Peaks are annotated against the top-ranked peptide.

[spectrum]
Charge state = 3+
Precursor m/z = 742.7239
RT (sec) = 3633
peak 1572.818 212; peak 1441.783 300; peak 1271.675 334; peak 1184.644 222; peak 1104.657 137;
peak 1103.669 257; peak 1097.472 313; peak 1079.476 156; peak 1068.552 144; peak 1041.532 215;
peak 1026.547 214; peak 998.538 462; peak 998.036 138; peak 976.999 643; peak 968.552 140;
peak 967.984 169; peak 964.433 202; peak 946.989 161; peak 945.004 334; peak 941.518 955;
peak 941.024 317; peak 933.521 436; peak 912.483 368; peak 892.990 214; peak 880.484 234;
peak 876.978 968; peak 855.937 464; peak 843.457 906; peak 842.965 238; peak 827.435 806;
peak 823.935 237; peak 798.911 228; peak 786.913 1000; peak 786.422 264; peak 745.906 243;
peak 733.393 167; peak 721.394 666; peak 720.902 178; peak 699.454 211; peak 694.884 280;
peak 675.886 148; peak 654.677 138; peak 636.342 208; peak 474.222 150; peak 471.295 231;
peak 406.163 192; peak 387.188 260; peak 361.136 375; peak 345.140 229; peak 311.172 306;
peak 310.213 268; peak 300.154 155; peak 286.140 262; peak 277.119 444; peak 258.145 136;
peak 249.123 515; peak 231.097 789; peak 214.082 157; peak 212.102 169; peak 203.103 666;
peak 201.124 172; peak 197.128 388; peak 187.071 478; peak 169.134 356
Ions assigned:
b3-H2O 214.082
b4 361.136
b5 474.222
y6 699.454
y13(2+) 745.906
y14(2+) 827.435
y15(2+) 876.978
y16(2+) 933.521
y17(2+) 998.036
y18(2+) 1026.547
y9 1103.669
Best match: SSGEIVYCGQVFEKSPLRVK
How sure: highly likely, 90%
Mods: none
Chemical formula: C99H160N26O30S
Share of listed intensity explained: 19%
Bonds covered: 8 of 19
Stretches of unproven order: C8-V11, F12-K14, S15-K20

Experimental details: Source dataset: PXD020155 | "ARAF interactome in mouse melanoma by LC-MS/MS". Organism of origin: Mus musculus. Sample conditions: strain: NRAS-mutated mouse melanoma cells; material: cultured melanoma cells; medium: HAM F-12 with 10% fetal bovine serum; extract: anti-ARAF immunoprecipitation, on-bead tryptic digest. Proteins were proteolysed with trypsin. Tandem mass spectra were obtained on Q Exactive HF-X by means of HCD fragmentation.